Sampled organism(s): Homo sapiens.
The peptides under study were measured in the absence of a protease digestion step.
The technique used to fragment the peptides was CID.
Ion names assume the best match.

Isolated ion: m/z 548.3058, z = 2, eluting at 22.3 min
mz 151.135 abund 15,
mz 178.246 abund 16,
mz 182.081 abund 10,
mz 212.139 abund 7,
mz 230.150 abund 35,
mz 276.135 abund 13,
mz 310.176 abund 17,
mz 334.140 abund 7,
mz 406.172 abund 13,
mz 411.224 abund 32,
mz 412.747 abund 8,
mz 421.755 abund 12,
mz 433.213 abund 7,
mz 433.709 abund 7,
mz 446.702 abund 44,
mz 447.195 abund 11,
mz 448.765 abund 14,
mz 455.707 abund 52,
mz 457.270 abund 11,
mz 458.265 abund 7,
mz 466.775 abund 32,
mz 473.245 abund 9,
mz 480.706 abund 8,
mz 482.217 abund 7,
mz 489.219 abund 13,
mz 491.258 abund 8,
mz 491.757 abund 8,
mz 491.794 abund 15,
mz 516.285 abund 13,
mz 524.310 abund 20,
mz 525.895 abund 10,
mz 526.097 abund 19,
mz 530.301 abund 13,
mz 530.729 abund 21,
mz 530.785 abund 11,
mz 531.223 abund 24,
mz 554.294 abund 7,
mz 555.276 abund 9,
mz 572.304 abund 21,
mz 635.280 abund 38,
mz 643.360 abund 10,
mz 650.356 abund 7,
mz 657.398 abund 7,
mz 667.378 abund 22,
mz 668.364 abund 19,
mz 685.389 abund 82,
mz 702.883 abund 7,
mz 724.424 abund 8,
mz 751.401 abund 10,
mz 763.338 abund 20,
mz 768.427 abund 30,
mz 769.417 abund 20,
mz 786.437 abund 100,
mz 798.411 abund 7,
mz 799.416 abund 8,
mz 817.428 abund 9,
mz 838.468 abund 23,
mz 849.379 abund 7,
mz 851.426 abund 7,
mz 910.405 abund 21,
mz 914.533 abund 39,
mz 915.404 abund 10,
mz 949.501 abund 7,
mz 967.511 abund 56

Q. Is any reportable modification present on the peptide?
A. Modifications to report: none.

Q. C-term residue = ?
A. Tyrosine [Y].

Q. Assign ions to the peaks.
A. 182.081 y1+, 230.150 a2+, 310.176 y2+, 411.224 y3+, 448.765 b8-H2O++, 524.310 y4+, 554.294 b5-H2O+, 555.276 b5-NH3+, 572.304 b5+, 657.398 a6+, 667.378 b6-H2O+, 668.364 b6-NH3+, 685.389 b6+, 724.424 y6+, 768.427 b7-H2O+, 769.417 b7-NH3+, 786.437 b7+, 838.468 y7+, 914.533 b8+, 949.501 y8-H2O+, 967.511 y8+

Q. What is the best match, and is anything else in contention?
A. KENSIITKY
P(correct): 0.99
Likely also present: GEFQTQHSY (2+), giving 334.140 b3+, 406.172 y3+, 635.280 y5+, 763.338 y6+, 910.405 y7+